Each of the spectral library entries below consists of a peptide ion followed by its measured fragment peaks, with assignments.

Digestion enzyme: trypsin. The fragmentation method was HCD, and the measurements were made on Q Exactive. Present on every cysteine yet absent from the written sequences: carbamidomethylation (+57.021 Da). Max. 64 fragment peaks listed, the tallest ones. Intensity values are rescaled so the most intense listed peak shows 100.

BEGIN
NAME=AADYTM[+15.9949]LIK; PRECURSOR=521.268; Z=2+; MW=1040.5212
|Mass|Abundance|Ion|
|---:|---:|---:|
|74.060|7|imm(T)|
|84.045|4||
|84.081|10|imm(K-NH3)|
|86.097|42|imm(L/I)|
|88.040|3|imm(D)|
|91.927|4||
|101.071|4||
|102.055|4||
|110.071|4||
|115.087|100|a2|
|120.081|60||
|129.102|12|y1-H2O|
|130.086|12|y1-NH3|
|136.075|25|imm(Y)|
|141.066|4||
|143.081|59|b2|
|147.112|25|y1|
|158.092|5||
|159.076|6|int. AD-CO|
|173.128|4||
|175.119|19||
|187.071|5|int. AD|
|201.123|3||
|205.097|4||
|235.082|14||
|247.107|3||
|249.090|3|int. TM[+15.9949]|
|251.102|12|int. DY-CO|
|253.093|3||
|258.108|17|b3|
|260.196|7|y2|
|279.097|3|int. DY|
|279.134|4||
|298.176|3||
|350.109|5||
|362.174|4|int. TM[+15.9949]L|
|373.280|5|y3|
|375.234|3||
|392.717|4|y6++|
|397.710|4||
|399.234|3||
|433.248|5||
|445.169|3||
|446.271|7||
|456.316|3|y4-CH4SO|
|503.292|34|y4-NH3|
|509.168|4||
|512.255|3||
|527.181|4|int. DYTM[+15.9949]|
|557.365|7|y5-CH4SO|
|621.363|12|y5|
|640.264|4||
|650.361|25||
|692.409|4||
|711.377|4||
|720.428|7|y6-CH4SO|
|768.397|4||
|784.427|12|y6|
|794.413|8||
|812.424|9||
|835.454|15|y7-CH4SO|
|883.498|7||
|899.452|13|y7|
|911.491|4||
END
Confidence: 0.99

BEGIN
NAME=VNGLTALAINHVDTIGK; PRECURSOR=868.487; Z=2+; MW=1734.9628
|Mass|Abundance|Ion|
|---:|---:|---:|
|120.081|23||
|129.102|17|y1-H2O|
|147.113|12|y1|
|166.097|7||
|169.097|11||
|172.071|16|int. NG|
|175.119|10||
|186.123|16|a2|
|187.107|9|y2-NH3|
|197.092|9|b2-NH3|
|204.134|48|y2|
|214.118|38|b2|
|215.102|12|int. VD|
|215.139|7|int. LT|
|239.113|15||
|253.129|10|b3-H2O|
|254.149|9|int. GLT-H2O|
|262.118|18||
|271.140|100|b3|
|272.160|10|int. GLT|
|285.155|19|int. NGL|
|286.175|9|int. LTA|
|289.161|8||
|317.218|11|y3|
|338.218|14||
|339.202|28||
|351.163|9||
|356.228|17||
|368.192|13||
|377.145|8||
|386.202|8|int. NGLT|
|418.204|11||
|418.265|14|y4|
|422.203|11||
|439.229|12||
|440.213|12||
|457.240|9||
|467.261|7|b5-H2O|
|476.213|14||
|521.272|8||
|533.292|20|y5|
|535.295|10||
|538.298|8|b6-H2O|
|539.280|7|b6-NH3|
|575.282|9||
|615.313|8||
|632.360|14|y6|
|676.878|10|y13++|
|680.335|9||
|743.367|93||
|769.419|18|y7|
|820.471|7||
|846.444|10||
|864.455|11||
|883.461|33|y8|
|996.546|34|y9|
|1067.583|57|y10|
|1180.668|33|y11|
|1251.704|33|y12|
|1285.642|34||
|1352.752|42|y13|
|1495.705|10||
|1496.709|20||
|1522.861|7|y15|
END
Confidence: 0.99

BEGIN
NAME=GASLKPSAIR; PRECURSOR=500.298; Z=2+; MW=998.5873
|Mass|Abundance|Ion|
|---:|---:|---:|
|70.066|9|imm(P)|
|72.081|13||
|74.060|3||
|84.045|2||
|84.081|29|imm(K-NH3)|
|86.097|55|imm(L/I)|
|91.926|3||
|101.071|8|a2|
|102.055|3||
|104.053|2||
|110.071|20||
|120.081|13||
|129.066|9|b2|
|129.102|100||
|130.086|8||
|131.081|3|int. AS-CO|
|136.076|11||
|143.117|3||
|147.113|11||
|155.118|4||
|158.092|3|y1-NH3|
|159.076|2|int. AS|
|171.076|4||
|171.149|5||
|173.128|7|int. SL-CO|
|175.119|16|y1|
|187.144|3||
|193.097|5||
|195.087|2||
|198.087|7|b3-H2O|
|199.144|2||
|201.123|4|int. SL|
|203.121|4||
|209.139|2||
|216.097|26|b3|
|231.116|2||
|237.134|2||
|240.134|2||
|242.186|6|int. LK|
|244.165|2||
|248.160|2||
|256.129|3|int. PSA|
|266.149|2||
|272.165|2|y5++|
|283.176|6||
|301.186|5||
|311.170|6|b4-H2O|
|327.163|3||
|327.699|2|y6-NH3++|
|336.213|6|y6++|
|356.702|2|b8++|
|436.272|4|y8++|
|446.271|3|y4|
|526.298|3|y5-NH3|
|543.324|56|y5|
|588.335|2||
|608.351|2||
|639.338|2||
|639.837|2||
|658.325|3||
|671.418|14|y6|
|771.407|2||
|784.503|4|y7|
|871.531|3|y8|
END
Confidence: 0.99

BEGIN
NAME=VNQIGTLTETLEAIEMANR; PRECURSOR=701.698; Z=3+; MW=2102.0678
|Mass|Abundance|Ion|
|---:|---:|---:|
|157.133|9|int. AI-CO|
|158.092|6|y1-NH3|
|175.119|25|y1|
|185.128|6|int. AI|
|187.144|19|int. TL-CO|
|197.092|8|b2-NH3|
|197.128|11|int. TL-H2O|
|201.087|6|int. EA|
|213.087|12|int. TE-H2O|
|214.118|28|b2|
|214.154|7||
|215.139|33|int. TL|
|228.134|6||
|231.097|9|int. TE|
|243.108|19|int. NQ|
|243.133|29|int. LE|
|251.121|7||
|254.149|11||
|262.139|12||
|272.135|14|y2-NH3|
|289.161|23|y2|
|314.134|13||
|314.169|12|int. LEA|
|325.150|7|b3-NH3|
|326.171|7|int. LTE-H2O|
|336.137|16||
|342.176|60|b3|
|344.181|11|int. LTE|
|355.197|8||
|356.193|7|int. NQI|
|360.198|37|y3|
|375.223|9||
|376.185|6||
|393.212|9||
|410.239|9||
|426.166|7||
|427.218|8||
|438.232|7|b4-NH3|
|455.261|22|b4|
|484.239|7||
|491.239|66|y4|
|520.274|7||
|567.279|8||
|585.287|8||
|602.270|10|y5-H2O|
|613.328|8|b6|
|620.281|100|y5|
|635.376|6||
|636.276|8||
|698.375|6||
|726.417|8|b7|
|733.365|66|y6|
|750.403|10||
|804.401|75|y7|
|913.465|14||
|915.433|10|y8-H2O|
|916.426|6|y8-NH3|
|933.444|69|y8|
|936.455|20||
|1024.528|6||
|1039.540|10|b10-H2O|
|1046.534|17|y9|
|1060.533|6||
|1147.575|12|y10|
END
Confidence: 0.99

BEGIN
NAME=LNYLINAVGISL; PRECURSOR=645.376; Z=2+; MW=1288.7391
|Mass|Abundance|Ion|
|---:|---:|---:|
|91.928|4||
|101.071|5||
|102.055|10||
|110.071|8||
|120.081|22||
|129.102|9||
|130.086|8||
|132.102|44|y1|
|136.075|23|imm(Y)|
|143.118|16|int. AV-CO|
|147.113|8||
|158.092|6|int. NA-CO|
|171.113|11|int. AV|
|173.128|32||
|175.119|8||
|183.112|8||
|186.087|7|int. NA|
|187.071|5||
|199.180|6|int. LI-CO|
|200.139|7|a2|
|201.123|32|y2-H2O|
|211.108|6|b2-NH3|
|215.139|10||
|219.134|100|y2|
|227.175|6|int. LI|
|228.134|51|b2|
|229.118|10||
|232.140|6||
|240.134|5|int. GIS-H2O|
|243.133|4||
|245.076|9||
|258.144|8|int. GIS|
|277.154|5|int. YL|
|278.113|5|int. NY|
|285.155|8|int. NAV|
|299.170|8|int. INA|
|313.222|4||
|329.145|4||
|341.217|6|int. LIN|
|342.177|9|int. NAVG|
|346.176|5||
|353.218|5||
|358.160|5||
|391.197|34|b3|
|410.238|4||
|412.183|4||
|436.230|7||
|440.176|5||
|455.259|6||
|459.260|8||
|476.286|5|a4|
|487.255|3|b4-NH3|
|504.281|13|b4|
|537.277|11||
|570.288|3||
|665.332|12||
|672.335|4||
|683.373|6||
|689.359|4||
|764.402|7||
|785.420|3|b7-NH3|
|802.445|6|b7|
|1008.472|6||
|1047.605|4||
END
Confidence: 0.99